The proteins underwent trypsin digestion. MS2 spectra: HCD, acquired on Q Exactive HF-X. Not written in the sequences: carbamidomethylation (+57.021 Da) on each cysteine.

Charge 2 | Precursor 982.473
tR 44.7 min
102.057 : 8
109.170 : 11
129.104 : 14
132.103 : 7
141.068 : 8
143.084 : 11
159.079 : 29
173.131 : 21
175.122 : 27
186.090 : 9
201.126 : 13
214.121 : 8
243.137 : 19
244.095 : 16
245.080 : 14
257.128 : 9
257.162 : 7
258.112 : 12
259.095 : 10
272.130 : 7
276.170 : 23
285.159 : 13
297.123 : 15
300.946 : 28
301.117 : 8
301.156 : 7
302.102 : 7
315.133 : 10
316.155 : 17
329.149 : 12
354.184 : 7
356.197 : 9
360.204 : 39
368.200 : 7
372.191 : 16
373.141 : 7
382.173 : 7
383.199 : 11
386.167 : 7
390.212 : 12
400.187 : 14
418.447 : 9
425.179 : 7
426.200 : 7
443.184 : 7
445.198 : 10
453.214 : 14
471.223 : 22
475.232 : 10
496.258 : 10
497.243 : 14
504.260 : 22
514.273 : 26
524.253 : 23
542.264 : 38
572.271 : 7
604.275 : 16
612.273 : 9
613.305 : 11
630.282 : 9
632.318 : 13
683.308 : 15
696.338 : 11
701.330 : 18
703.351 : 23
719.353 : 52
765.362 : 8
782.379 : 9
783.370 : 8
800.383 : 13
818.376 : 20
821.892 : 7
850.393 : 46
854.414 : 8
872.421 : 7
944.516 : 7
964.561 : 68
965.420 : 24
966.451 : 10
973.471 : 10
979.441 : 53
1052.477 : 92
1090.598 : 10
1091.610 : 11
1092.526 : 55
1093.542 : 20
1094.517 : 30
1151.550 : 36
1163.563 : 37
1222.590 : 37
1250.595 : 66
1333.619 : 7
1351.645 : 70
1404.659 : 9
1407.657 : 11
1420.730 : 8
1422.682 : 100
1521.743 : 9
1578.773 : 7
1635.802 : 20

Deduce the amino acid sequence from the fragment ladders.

Taking the precursor at m/z 982.473 with its charge of 2+, we get a neutral mass of 1962.931 Da.

Reading from the C-terminal end, the y series starts at water plus a proton (19.018):
y1 175.122: +156.104 = R
y3 390.212: +215.090 = possibly N + T, or Q + S (order not shown)
y4 504.260: +114.048 = N
y5 632.318: +128.058 = Q
y6 719.353: +87.035 = S
y7 850.393: +131.040 = M
y8 979.441: +129.048 = E
y9 1092.526: +113.085 = L/I
y10 1163.563: +71.037 = A
y11 1250.595: +87.032 = S
y12 1351.645: +101.050 = T
y13 1422.682: +71.037 = A
y14 1521.743: +99.061 = V
y15 1578.773: +57.030 = G
y16 1635.802: +57.029 = G
Gap from the last y ion to MH+: 328.14 = a gap (residues unknown)

Beginning at a proton (1.007), read the b ions from the N-terminus:
b2 143.084: +142.077 = perhaps A + A
b3 258.112: +115.028 = perhaps D
b4 329.149: +71.037 = A
b(n) 542.264: +213.115 = possibly G + R, or N + V (order not shown)
b(n) 613.305: +71.041 = A
b(n) 872.421: +259.116 = possibly C(+57.02) + V, or K + M, or M + Q (order not shown)

Result: (142.077 Da)(115.028 Da)AGGVATSALEMSQN(215.090 Da)R, incomplete where a mass is shown. Each L may be isoleucine.

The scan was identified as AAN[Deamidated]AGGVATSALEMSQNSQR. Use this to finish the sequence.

AA weighs 142.074, for the gap of 142.077.
N[Deamidated] weighs 115.027, for the gap of 115.028.
SQ weighs 215.091, for the gap of 215.090.
Whole peptide: calculated 1962.907 Da, measured 1962.931.

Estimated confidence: very strong, 98%
Peak annotations:
y_1 +R: 175.122
y_3 +SQ: 390.212
y_4 +N: 504.260
y_5 +Q: 632.318
y_6 +S: 719.353
y_7 +M: 850.393
y_8 +E: 979.441
y_9 +L: 1092.526
y_10 +A: 1163.563
y_11 +S: 1250.595
y_12 +T: 1351.645
y_13 +A: 1422.682
y_14 +V: 1521.743
y_15 +G: 1578.773
y_16 +G: 1635.802
b_2 +AA: 143.084
b_3 +N[Deamidated]: 258.112
b_4 +A: 329.149
b_7 +GGV: 542.264
b_8 +A: 613.305
b_11 +TSA: 872.421
y_13-18: 1404.659
b_6-18: 425.179
b_7-18: 524.253
b_9-18: 696.338
b_10-18: 783.370
b_11-18: 854.414
a_4: 301.156
p-18^2: 973.471
int SA-18: 141.068
int SA: 159.079
int AGG: 186.090
int GGV: 214.121
int LE: 243.137
int N[Deamidated]AG: 244.095
int AGGV: 285.159
int N[Deamidated]AGG: 301.117
int AN[Deamidated]AG: 315.133
imm(E): 102.057